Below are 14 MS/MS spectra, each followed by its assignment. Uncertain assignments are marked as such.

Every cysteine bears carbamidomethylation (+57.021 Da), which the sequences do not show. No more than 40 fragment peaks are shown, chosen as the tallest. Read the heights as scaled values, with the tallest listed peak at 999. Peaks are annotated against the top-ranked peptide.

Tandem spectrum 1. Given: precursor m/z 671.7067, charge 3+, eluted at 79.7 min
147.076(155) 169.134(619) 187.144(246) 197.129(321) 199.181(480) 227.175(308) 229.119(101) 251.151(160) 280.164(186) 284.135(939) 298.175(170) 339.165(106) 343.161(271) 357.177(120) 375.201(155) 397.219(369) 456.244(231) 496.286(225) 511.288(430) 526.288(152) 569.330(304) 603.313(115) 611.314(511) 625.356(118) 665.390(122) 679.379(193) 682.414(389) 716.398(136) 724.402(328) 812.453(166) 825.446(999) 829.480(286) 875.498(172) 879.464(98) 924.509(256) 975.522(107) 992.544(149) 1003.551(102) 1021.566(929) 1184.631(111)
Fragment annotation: y1 147.076; y2 284.135; y3 397.219; y4 496.286; y5 611.314; y6 724.402; y7 825.446; y8 924.509; y9 1021.566; y9^2 511.288; y10 1184.631; b2 227.175; b5 569.330; b6 682.414; b7 829.480; b8 992.544; y9-H2O 1003.551; b6-NH3 665.390; b7-NH3 812.453; b8-NH3 975.522; a2 199.181; internal-PV-CO 169.134; internal-PV 197.129; internal-VE 229.119; internal-LH 251.151; internal-PVT-H2O 280.164; internal-PVT 298.175; internal-ENL-H2O 339.165; internal-VEN 343.161; internal-ENL 357.177; internal-NLF 375.201; internal-IVEN 456.244; internal-PVTLD 526.288; internal-PVTLDV 625.356
Proposed sequence: IIVENLFYPVTLDVLHQ - high, 99%
Formula: C96H149N21O26 | Protein match: Polypyrimidine tract-binding protein 1 (PTBP1, P26599) | Neutral mass: 2012.098 Da | Stretches of unproven order: V3-N5

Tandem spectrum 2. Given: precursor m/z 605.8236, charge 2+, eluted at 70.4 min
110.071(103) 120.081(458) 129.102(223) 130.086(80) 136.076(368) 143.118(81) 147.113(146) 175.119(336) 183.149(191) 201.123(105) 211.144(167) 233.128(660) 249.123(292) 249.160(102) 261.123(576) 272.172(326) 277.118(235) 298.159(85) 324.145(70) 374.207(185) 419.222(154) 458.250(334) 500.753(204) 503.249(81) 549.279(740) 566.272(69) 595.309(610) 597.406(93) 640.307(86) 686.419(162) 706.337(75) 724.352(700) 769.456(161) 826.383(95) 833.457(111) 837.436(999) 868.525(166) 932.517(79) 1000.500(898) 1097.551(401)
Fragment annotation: y1 175.119; y2 272.172; y3 458.250; y4 595.309; y4^2 298.159; y5 724.352; y6 837.436; y6^2 419.222; y7 1000.500; y7^2 500.753; y8 1097.551; y8^2 549.279; b2 211.144; b3 374.207; y5-H2O 706.337; a2 183.149; internal-PY-CO 233.128; internal-PY 261.123; internal-HW 324.145; internal-PYIE 503.249; internal-IEHW 566.272; internal-PYIEH 640.307; internal-PYIEHW 826.383; immonium H 110.071; immonium Y 136.076
Proposed sequence: IPYIEHWPR - high, 99%
Formula: C59H83N15O13 | Protein match: Ubiquinone biosynthesis protein COQ9, mitochondrial (COQ9, O75208) | Neutral mass: 1209.633 Da | Stretches of unproven order: none

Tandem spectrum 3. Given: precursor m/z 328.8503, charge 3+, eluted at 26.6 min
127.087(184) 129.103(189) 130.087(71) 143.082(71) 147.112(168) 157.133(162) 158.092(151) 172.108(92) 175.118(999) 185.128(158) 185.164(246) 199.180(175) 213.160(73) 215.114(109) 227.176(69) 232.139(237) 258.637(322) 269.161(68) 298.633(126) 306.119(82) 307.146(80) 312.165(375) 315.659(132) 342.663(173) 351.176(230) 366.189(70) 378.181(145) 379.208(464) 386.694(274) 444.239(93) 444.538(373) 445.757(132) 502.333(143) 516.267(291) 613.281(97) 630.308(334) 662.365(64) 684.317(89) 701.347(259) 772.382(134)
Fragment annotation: y1 175.118; y2 232.139; y3 379.208; y4 516.267; y4^2 258.637; y5 630.308; y5^2 315.659; y6 701.347; y6^2 351.176; y7 772.382; y7^2 386.694; b2 213.160; y1-NH3 158.092; y2-NH3 215.114; y5-NH3 613.281; y5-NH3^2 307.146; y6-NH3 684.317; y6-NH3^2 342.663; y7-NH3^2 378.181; a2 185.164; internal-AA 143.082; internal-LA-CO 157.133; internal-LA 185.128
Proposed sequence: VLAANHFGR - high, 99%
Formula: C44H69N15O11 | Protein match: NAD(P) transhydrogenase, mitochondrial (NNT, Q13423) | Neutral mass: 983.529 Da | Stretches of unproven order: V1-L2

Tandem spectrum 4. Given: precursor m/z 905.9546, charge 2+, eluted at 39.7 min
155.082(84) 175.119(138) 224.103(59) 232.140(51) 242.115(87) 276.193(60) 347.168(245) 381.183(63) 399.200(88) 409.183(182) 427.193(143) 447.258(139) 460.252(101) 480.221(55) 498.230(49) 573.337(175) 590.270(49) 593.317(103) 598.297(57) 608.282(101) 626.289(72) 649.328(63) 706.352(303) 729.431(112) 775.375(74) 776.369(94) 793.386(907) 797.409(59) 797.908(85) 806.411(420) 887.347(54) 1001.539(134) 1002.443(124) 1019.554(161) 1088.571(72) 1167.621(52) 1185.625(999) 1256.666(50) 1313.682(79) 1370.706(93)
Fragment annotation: y1 175.119; y3 347.168; y4 460.252; y5 573.337; y7 729.431; y10 1001.539; y11 1088.571; y12 1185.625; y12^2 593.317; y13 1256.666; y14 1313.682; y15 1370.706; y18^2 806.411; b7 498.230; b9 626.289; y12-H2O 1167.621; y18-H2O^2 797.409; b7-H2O 480.221; b9-H2O 608.282; a9 598.297; internal-PG 155.082; internal-PGS-H2O 224.103; internal-PGS 242.115; internal-PGSGGA 427.193; y18-H2O^2 M+1 797.908
Proposed sequence: AGAPGSGGAPSGSQGVLIGDR - high, 99%
Formula: C74H123N25O28 | Protein match: Cyclin-L2 (CCNL2, Q96S94) | Neutral mass: 1809.895 Da | Stretches of unproven order: A1-A3, P4-S6, G12-Q14, G15-V16, G19-D20

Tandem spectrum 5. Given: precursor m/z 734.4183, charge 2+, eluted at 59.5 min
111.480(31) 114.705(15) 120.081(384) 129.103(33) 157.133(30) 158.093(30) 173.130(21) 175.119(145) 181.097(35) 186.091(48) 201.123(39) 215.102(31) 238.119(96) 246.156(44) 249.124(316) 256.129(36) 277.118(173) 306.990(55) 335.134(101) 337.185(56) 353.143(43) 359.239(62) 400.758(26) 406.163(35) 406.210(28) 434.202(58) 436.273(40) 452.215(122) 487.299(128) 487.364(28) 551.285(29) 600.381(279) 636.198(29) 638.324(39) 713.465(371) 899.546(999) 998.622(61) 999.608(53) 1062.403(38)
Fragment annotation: y1 175.119; y2 246.156; y3 359.239; y4 487.299; y5 600.381; y6 713.465; y7 899.546; y8 998.622; b2 215.102; y1-NH3 158.093; b5-H2O 452.215; b6-H2O 551.285; internal-TV-CO 173.130; internal-TV 201.123; internal-GPT-H2O 238.119; internal-GPT 256.129
Proposed sequence: VDGPTVWLLQLAR - high, 99%
Formula: C68H110N18O18 | Protein match: F-box only protein 17 (FBXO17, Q96EF6) | Neutral mass: 1466.822 Da | Stretches of unproven order: V1-D2, G3-T5

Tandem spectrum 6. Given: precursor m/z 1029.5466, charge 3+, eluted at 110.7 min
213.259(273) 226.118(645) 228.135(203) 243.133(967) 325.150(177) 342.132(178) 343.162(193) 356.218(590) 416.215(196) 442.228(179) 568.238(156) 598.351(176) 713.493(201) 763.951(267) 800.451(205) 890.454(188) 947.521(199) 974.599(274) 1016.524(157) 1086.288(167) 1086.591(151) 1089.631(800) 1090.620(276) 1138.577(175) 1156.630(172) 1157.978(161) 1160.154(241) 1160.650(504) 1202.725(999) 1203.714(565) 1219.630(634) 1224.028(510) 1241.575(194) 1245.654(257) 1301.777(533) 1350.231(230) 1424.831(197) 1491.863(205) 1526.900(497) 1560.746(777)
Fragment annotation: y6 713.493; y8 974.599; y9 1089.631; y10 1202.725; y11 1301.777; y13 1526.900; y13^2 763.951; b2 243.133; b3 356.218; b5 598.351; b7 890.454; b10 1219.630; b13 1560.746; internal-PQ 226.118; internal-QV 228.135; internal-PED 342.132; internal-LDN 343.162; internal-KSPE 442.228
Proposed sequence: LELLEYENKSPEDPQVLDNFLQVLIK - fairly high, 90%
Formula: C141H224N32O45 | Protein match: [Pyruvate dehydrogenase (acetyl-transferring)] kinase isozyme 3, mitochondrial (PDK3, Q15120) | Neutral mass: 3085.618 Da | Stretches of unproven order: L1-E2, L4-E5, Y6-E7, N8-S10, P11-D13, P14-Q15, N19-F20, L21-K26

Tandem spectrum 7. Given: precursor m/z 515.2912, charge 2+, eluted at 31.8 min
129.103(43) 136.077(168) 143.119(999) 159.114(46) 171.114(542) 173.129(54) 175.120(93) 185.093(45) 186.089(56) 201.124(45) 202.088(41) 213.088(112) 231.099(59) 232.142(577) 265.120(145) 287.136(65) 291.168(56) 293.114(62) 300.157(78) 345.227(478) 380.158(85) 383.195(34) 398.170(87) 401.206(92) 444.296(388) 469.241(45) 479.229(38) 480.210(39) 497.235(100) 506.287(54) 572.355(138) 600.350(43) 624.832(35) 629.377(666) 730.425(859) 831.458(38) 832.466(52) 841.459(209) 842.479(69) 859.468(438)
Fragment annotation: y1 175.120; y2 232.142; y3 345.227; y4 444.296; y5 572.355; y6 629.377; y7 730.425; y8 859.468; b2 171.114; b3 300.157; b4 401.206; y8-H2O 841.459; b4-H2O 383.195; a2 143.119; parent-H2O^2 506.287; internal-GQ 186.089; internal-ET-H2O 213.088; internal-ET 231.099; internal-TGQ 287.136
Proposed sequence: GLETGQVLGR - high, 99%
Formula: C43H76N14O15 | Protein match: DDB1- and CUL4-associated factor 7 (DCAF7, P61962) | Neutral mass: 1028.568 Da | Stretches of unproven order: G1-L2

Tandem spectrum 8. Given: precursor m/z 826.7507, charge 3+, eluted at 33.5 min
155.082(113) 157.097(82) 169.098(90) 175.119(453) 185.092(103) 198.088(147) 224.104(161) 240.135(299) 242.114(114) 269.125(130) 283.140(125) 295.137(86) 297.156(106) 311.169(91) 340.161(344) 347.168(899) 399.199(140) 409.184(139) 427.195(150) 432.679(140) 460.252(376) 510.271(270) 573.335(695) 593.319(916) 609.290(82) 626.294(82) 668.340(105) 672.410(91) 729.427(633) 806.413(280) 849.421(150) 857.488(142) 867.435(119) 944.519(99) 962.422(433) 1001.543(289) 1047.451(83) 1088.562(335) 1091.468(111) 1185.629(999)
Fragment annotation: y1 175.119; y3 347.168; y4 460.252; y5 573.335; y6 672.410; y7 729.427; y8 857.488; y9 944.519; y10 1001.543; y11 1088.562; y12 1185.629; y12^2 593.319; y18^2 806.413; b9 668.340; b12 867.435; b3-H2O 198.088; b4-H2O 269.125; b5-H2O 340.161; b12-H2O 849.421; internal-PG 155.082; internal-GV 157.097; internal-AP 169.098; internal-PS 185.092; internal-PGS-H2O 224.104; internal-AAP 240.135; internal-PGS 242.114; internal-GAPG 283.140; internal-AGAP 297.156; internal-PGSGGA 427.195
Proposed sequence: AGSAAPAAAAGAPGSGGAPSGSQGVLIGDR - fairly high, 90%
Formula: C102H168N34O38 | Protein match: Cyclin-L2 (CCNL2, Q96S94) | Neutral mass: 2477.230 Da | Stretches of unproven order: A1-A9, A10-A12, P13-A18, G28-D29

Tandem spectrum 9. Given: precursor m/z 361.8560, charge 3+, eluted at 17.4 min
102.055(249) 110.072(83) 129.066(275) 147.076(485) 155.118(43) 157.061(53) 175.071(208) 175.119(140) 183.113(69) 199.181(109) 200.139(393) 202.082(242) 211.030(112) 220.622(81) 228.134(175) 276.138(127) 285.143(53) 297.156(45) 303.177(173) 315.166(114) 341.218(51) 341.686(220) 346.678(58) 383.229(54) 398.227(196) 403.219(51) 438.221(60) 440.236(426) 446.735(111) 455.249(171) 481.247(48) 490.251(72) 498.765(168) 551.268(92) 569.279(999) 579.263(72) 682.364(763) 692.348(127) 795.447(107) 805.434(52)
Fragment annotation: y1 175.119; y2 303.177; y3 440.236; y3^2 220.622; y4 569.279; y4^2 285.143; y5 682.364; y5^2 341.686; y6 795.447; y6^2 398.227; y7^2 455.249; y8^2 498.765; b2 175.071; y4-H2O 551.268; y7-NH3^2 446.735; y8-NH3^2 490.251; b2-H2O 157.061; a2 147.076; internal-NL-CO 200.139; internal-SN 202.082; internal-NL 228.134; internal-SNL-H2O 297.156; internal-SNL 315.166; internal-NLL 341.218; immonium H 110.072
Proposed sequence: SSNLLQ(+0.98)HQR - low, 50%; SSNLIEHQR - very low, 35%; SSNLIQ(+0.98)HQR - very low, 10%
Neutral mass: 1082.546 Da

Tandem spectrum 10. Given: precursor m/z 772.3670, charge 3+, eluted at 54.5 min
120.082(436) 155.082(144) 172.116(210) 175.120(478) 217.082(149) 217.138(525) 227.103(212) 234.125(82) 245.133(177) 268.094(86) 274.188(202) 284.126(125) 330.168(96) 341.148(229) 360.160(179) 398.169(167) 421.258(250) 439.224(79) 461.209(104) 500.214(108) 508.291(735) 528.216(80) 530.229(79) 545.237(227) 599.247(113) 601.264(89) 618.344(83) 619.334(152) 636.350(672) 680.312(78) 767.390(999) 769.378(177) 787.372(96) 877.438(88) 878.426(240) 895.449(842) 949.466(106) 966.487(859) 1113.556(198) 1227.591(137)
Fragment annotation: y1 175.120; y2 274.188; y3 421.258; y4 508.291; y5 636.350; y6 767.390; y7 895.449; y8 966.487; y9 1113.556; y10 1227.591; b2 245.133; b3 360.160; b4 461.209; y5-H2O 618.344; y7-H2O 877.438; y7-NH3 878.426; y7-H2O^2 439.224; y8-NH3 949.466; b5-H2O 530.229; b6-H2O 601.264; b8-H2O 787.372; a2 217.138; internal-GP 155.082; internal-DT 217.082; internal-PE 227.103; internal-GPE 284.126; internal-LDT 330.168; internal-PEN 341.148; internal-GPEN 398.169; immonium F 120.082
Proposed sequence: MLDTSASVGPENFAQMQSFVR - high, 99%
Formula: C99H155N27O33S2 | Protein match: von Willebrand factor A domain-containing protein 2 (VWA2, Q5GFL6) | Neutral mass: 2314.079 Da | Stretches of unproven order: M1-L2, S5-E11

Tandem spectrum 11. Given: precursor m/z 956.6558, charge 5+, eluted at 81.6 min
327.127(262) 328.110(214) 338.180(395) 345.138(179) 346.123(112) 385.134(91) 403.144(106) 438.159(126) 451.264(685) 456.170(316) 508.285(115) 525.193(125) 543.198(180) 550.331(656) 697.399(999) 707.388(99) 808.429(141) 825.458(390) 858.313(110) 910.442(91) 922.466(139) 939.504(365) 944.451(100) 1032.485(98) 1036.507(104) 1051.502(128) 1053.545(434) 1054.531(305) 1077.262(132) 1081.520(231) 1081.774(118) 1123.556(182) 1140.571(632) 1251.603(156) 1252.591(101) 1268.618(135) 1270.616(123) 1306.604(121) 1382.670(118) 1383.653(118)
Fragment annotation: y2 338.180; y3 451.264; y4 550.331; y5 697.399; y6 825.458; y7 939.504; y8 1053.545; y9 1140.571; y10 1268.618; y11 1382.670; b3 345.138; y6-NH3 808.429; y7-NH3 922.466; y8-NH3 1036.507; y9-NH3 1123.556; y10-NH3 1251.603; b3-H2O 327.127; b3-NH3 328.110; b4-NH3 456.170; b5-NH3 543.198; internal-SEE 346.123
Proposed sequence: QESQSEEIDCNDK(+42.01)DLFKAVDAALKKYNSQNQSNNQFVLYR - very low, 20%; QESQSEEIDCNDKDLFKAVDAALK(+42.01)KYNSQNQSNNQFVLYR - very low, 20%; QESQSEEIDCNDKDLFK(+42.01)AVDAALKKYNSQNQSNNQFVLYR - very low, 20%; QESQSEEIDCNDKDLFKAVDAALKK(+42.01)YNSQNQSNNQFVLYR - very low, 20%
Neutral mass: 4778.243 Da

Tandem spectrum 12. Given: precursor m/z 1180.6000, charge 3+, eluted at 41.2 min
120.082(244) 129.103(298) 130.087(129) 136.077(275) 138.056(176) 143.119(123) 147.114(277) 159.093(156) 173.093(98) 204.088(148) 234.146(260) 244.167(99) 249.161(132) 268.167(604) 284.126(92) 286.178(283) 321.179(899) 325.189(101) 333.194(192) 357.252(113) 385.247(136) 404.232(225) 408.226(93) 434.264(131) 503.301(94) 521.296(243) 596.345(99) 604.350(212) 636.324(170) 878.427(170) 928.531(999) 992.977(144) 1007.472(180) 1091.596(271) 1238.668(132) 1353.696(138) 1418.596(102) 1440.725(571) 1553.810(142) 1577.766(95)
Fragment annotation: y1 147.114; y2 333.194; y3 404.232; y4 503.301; y5 604.350; y9 928.531; y10 1091.596; y11 1238.668; y12 1353.696; y13 1440.725; y14 1553.810; y1-H2O 129.103; y1-NH3 130.087; internal-AT 173.093; internal-ATL-H2O 268.167; internal-ATL 286.178; internal-PGAV 325.189; internal-ATLV 385.247; immonium F 120.082; immonium Y 136.077; immonium W 159.093
Proposed sequence: FPPSSEELQAN(+0.98)KATLVCLISDFYPGAVTVAWK - low, 50%; FPPSSEELQ(+0.98)ANKATLVCLISDFYPGAVTVAWK - very low, 30%; FPPSSEELQANKATLVCLISDFYPGAVTVAWK with an M+1 precursor - very low, 10%
Neutral mass: 3538.778 Da

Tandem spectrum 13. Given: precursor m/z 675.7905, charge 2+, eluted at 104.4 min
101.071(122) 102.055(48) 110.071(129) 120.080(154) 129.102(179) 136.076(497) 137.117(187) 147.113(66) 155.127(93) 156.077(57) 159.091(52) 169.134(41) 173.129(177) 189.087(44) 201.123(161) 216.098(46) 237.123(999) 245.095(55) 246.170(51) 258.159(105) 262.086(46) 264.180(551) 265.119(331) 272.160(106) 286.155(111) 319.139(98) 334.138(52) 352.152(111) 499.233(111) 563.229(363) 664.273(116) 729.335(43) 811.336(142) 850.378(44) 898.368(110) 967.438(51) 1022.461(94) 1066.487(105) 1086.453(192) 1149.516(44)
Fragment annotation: y1 156.077; y2 319.139; y4 563.229; y5 664.273; y6 811.336; y7 898.368; y9 1086.453; b2 265.119; b3 352.152; y9-CH4SO 1022.461; b3-H2O 334.138; a2 237.123; internal-ST 189.087; internal-PM(+15.99) 245.095; immonium H 110.071; immonium F 120.080; immonium Y 136.076
Proposed sequence: TYSTSFTPM(+15.99)YH - high, 99%
Formula: C61H83N13O20S | Protein match: Glutathione reductase, mitochondrial (GSR, P00390) | Neutral mass: 1349.566 Da | Stretches of unproven order: T1-Y2, P8-M9

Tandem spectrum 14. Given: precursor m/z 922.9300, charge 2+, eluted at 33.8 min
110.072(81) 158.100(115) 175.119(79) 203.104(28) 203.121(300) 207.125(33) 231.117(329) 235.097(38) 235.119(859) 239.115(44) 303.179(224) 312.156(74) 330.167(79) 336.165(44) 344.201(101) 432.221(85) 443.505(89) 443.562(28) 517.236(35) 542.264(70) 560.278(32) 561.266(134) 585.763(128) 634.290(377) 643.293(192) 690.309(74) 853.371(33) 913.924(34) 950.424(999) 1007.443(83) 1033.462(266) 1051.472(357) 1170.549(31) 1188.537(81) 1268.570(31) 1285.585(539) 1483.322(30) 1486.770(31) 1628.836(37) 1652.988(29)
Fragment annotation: y1 175.119; y2 303.179; y3 432.221; y4 561.266; y5 690.309; y6 853.371; y7 950.424; y8 1051.472; y9 1188.537; y10 1285.585; y10^2 643.293; b2 231.117; b3 344.201; b5 560.278; y8-H2O 1033.462; y8-H2O^2 517.236; y9-H2O^2 585.763; y10-NH3 1268.570; y10-H2O^2 634.290; b5-H2O 542.264; a2 203.121; parent-H2O^2 913.924; internal-PH-CO 207.125; internal-PH 235.119; internal-HT 239.115; internal-LTD-H2O 312.156; internal-LTD 330.167; internal-PHT 336.165; immonium H 110.072
Proposed sequence: MVLTDPHTPYEEEQR - high, 99%
Formula: C79H121N21O28S | Protein match: Interleukin-17 receptor A (IL17RA, Q96F46) | Neutral mass: 1843.845 Da | Stretches of unproven order: M1-V2, T4-D5

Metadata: The biological material was derived from Homo sapiens. Fragmented by HCD.